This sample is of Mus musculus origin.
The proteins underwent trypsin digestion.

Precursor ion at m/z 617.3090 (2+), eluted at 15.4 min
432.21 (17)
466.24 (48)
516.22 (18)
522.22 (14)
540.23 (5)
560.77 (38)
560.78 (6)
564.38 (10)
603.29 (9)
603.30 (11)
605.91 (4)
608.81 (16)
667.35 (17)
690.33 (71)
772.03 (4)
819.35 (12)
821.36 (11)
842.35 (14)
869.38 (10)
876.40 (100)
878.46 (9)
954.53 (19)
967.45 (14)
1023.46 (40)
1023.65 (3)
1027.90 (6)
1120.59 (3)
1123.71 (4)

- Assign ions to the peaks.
  y3 +YQR 466.24, y4 +H 603.30, y5 +S 690.33, y6 +W 876.40, y7 +F 1023.46, y8++ +P 560.77, parent-NH3++ 608.81, internal-SHYQ 516.22

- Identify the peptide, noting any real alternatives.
  LPFWSHYQR
Estimated probability: 0.99

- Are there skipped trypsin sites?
  None present.